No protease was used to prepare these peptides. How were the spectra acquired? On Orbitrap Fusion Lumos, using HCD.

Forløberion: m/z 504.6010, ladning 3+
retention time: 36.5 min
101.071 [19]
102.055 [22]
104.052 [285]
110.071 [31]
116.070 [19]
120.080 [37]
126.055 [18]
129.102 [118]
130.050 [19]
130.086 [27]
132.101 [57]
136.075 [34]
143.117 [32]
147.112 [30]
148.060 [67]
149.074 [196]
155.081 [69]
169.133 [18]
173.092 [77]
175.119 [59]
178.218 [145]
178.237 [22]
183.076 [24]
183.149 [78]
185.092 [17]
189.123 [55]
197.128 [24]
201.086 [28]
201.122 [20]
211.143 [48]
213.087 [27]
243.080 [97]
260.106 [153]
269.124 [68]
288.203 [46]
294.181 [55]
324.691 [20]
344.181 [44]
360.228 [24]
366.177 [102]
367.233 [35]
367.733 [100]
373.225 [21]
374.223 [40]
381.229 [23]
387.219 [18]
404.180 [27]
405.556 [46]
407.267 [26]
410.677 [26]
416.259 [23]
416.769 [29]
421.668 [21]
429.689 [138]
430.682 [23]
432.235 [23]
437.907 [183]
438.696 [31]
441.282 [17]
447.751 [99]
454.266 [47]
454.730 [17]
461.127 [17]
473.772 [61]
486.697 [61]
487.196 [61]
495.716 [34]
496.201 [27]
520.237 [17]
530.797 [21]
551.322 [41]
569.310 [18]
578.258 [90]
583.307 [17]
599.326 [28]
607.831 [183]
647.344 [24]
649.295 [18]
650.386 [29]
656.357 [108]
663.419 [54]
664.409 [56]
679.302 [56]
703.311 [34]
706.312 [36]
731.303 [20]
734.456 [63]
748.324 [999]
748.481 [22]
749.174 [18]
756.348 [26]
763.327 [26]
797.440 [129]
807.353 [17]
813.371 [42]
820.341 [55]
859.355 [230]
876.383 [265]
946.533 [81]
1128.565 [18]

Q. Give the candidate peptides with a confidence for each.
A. EAPPGNPDAGAKIFK
Estimated probability: 99%

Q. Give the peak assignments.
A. 102.06 -> a_1, 120.08 -> immonium F, 129.10 -> y_1-H2O, 130.09 -> y_1-NH3, 147.11 -> y_1, 173.09 -> a_2, 183.08 -> b_2-H2O, 201.09 -> b_2, 294.18 -> y_2, 367.73 -> y_7 2+, 405.56 -> y_12 3+, 407.27 -> y_3, 437.91 -> y_13 3+, 473.77 -> y_9 2+, 530.80 -> y_10 2+, 607.83 -> y_12 2+, 647.34 -> y_13-H2O 2+, 656.36 -> y_13 2+, 663.42 -> y_6, 734.46 -> y_7, 946.53 -> y_9